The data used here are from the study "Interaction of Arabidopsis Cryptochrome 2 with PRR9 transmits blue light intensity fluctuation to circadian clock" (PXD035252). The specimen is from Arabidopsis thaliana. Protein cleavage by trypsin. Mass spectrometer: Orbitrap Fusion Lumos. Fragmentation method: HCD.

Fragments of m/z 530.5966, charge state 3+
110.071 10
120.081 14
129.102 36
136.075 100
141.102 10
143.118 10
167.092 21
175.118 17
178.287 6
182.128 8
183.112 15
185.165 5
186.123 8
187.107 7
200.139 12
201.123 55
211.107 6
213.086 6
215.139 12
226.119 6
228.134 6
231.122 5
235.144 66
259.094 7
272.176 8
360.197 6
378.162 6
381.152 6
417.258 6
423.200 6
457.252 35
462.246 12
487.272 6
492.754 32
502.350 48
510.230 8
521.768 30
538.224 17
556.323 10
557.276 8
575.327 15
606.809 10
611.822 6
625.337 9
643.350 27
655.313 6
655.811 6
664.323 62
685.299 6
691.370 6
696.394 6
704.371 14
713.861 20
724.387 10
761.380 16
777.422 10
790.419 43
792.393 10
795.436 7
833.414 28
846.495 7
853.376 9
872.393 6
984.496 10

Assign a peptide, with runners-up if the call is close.
YVDVEH(cam)FSVPQGR (0.90)

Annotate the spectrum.
110.071 = H immonium | 120.081 = F immonium | 136.075 = Y immonium | 175.118 = y1 | 187.107 = int SV | 226.119 = int PQ | 235.144 = a2 | 360.197 = y3 | 378.162 = b3 | 423.200 = int VEH(cam) | 457.252 = y4 | 492.754 = y8++ | 538.224 = int DVEH(cam) | 556.323 = y5 | 557.276 = y9++ | 606.809 = y10++ | 625.337 = y6-H2O | 643.350 = y6 | 655.313 = y11-H2O++ | 655.811 = y11-NH3++ | 664.323 = y11++ | 713.861 = y12++ | 790.419 = y7 | 984.496 = y8

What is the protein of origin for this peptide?
Protein DUF642 L-GALACTONO-1,4-LACTONE-RESPONSIVE GENE 2 (DGR2, Q94F20), residues 243 to 255; the same sequence is also encoded elsewhere (other genes: 3).

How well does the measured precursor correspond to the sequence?
A theoretical m/z of 530.5951 puts the error at +2.9 ppm.

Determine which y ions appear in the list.
y1, y3, y4, y5, y6, y7, y8, y9, y10, y11 and y12.